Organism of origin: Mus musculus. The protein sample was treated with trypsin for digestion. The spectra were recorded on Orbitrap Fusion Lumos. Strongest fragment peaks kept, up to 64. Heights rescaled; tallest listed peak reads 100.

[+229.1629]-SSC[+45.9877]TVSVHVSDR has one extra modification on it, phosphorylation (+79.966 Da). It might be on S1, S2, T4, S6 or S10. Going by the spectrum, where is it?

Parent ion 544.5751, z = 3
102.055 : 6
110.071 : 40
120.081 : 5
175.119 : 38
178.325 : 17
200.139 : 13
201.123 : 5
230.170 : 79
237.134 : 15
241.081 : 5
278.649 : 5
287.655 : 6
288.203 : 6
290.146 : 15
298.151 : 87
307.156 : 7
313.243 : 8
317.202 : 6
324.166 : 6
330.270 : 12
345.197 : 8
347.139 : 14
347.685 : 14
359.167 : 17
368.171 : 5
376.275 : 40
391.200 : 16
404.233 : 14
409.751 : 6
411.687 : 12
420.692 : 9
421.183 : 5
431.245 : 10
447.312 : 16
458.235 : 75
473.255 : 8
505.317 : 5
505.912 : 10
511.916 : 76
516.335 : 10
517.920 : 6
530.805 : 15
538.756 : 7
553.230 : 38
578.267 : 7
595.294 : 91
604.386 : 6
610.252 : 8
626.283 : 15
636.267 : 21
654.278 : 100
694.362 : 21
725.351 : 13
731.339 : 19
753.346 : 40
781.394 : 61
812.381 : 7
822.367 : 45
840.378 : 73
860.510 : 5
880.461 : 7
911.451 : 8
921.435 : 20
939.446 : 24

The modification lies on S10, hence [+229.1629]-SSC[+45.9877]TVSVHVS[+79.9663]DR. On the basis of y5++ at 347.139, b6 at 840.378 and b7 at 939.446, the site that fits is S10, not S6. b4 at 654.278, b5 at 753.346 and b6 at 840.378 can be explained by S10 but not by T4. The signal assigned to b4 at 654.278, b5 at 753.346 and b6 at 840.378 is compatible with S10 and not with S2.

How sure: confident
Marked peaks: 110.071 [imm(H)], 175.119 [y1], 201.123 [internal-TV], 230.170 [tag ion], 237.134 [internal-VH], 290.146 [y2], 298.151 [y5-H3PO4++], 317.202 [b1], 324.166 [internal-SVH], 347.139 [y5++], 347.685 [y6-H3PO4++], 359.167 [y3-H3PO4], 391.200 [y7-H3PO4++], 404.233 [b2], 458.235 [y4-H3PO4], 511.916 [precursor-H3PO4+++], 538.756 [b8++], 553.230 [b3], 595.294 [y5-H3PO4], 626.283 [a4], 636.267 [b4-H2O], 654.278 [b4], 694.362 [y6-H3PO4], 725.351 [a5], 753.346 [b5], 781.394 [y7-H3PO4], 812.381 [a6], 822.367 [b6-H2O], 840.378 [b6], 880.461 [y8-H3PO4], 911.451 [a7], 921.435 [b7-H2O], 939.446 [b7]